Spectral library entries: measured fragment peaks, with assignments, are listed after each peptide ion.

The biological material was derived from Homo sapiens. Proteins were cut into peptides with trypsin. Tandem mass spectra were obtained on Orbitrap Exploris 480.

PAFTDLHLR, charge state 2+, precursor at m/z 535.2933
901.489 -> 1.00 [y7]
972.527 -> 0.84 [y8]
141.101 -> 0.65 [a2]
169.098 -> 0.59 [b2]
754.421 -> 0.57 [y6]
538.346 -> 0.39 [y4]
653.374 -> 0.26 [y5]
147.088 -> 0.25
299.062 -> 0.23
120.081 -> 0.20 [Imm-F]
175.119 -> 0.18 [y1]
130.064 -> 0.17
415.040 -> 0.14
281.052 -> 0.13
213.126 -> 0.12
110.073 -> 0.11 [Imm-H]
828.465 -> 0.11
425.262 -> 0.09 [y3]
954.512 -> 0.09 [y8-18]
167.071 -> 0.09
883.474 -> 0.09 [y7-18]
565.797 -> 0.09
149.045 -> 0.08
316.166 -> 0.07 [b3]
809.422 -> 0.07
451.248 -> 0.07 [y7^2]
288.201 -> 0.07 [y2]
136.076 -> 0.07
187.129 -> 0.06
227.102 -> 0.06
191.118 -> 0.05 [internal-AF-28]
408.236 -> 0.05 [y3-17]
260.174 -> 0.05
377.715 -> 0.05 [y6^2]
221.110 -> 0.05
185.126 -> 0.05
467.259 -> 0.05
143.119 -> 0.04
486.766 -> 0.04 [y8^2]
223.096 -> 0.04
242.171 -> 0.04
251.143 -> 0.04
114.055 -> 0.04
839.452 -> 0.04
359.033 -> 0.04
155.088 -> 0.04
488.758 -> 0.03
526.279 -> 0.03
195.088 -> 0.03
159.081 -> 0.03
614.293 -> 0.03
202.108 -> 0.03
521.319 -> 0.03 [y4-17]
517.265 -> 0.03
123.116 -> 0.03
636.348 -> 0.03 [y5-17]
442.236 -> 0.03
219.113 -> 0.03 [internal-AF]
611.349 -> 0.02
127.094 -> 0.02
199.103 -> 0.02
477.763 -> 0.02 [y8-18^2]
682.365 -> 0.02
798.415 -> 0.02
Probability: 99%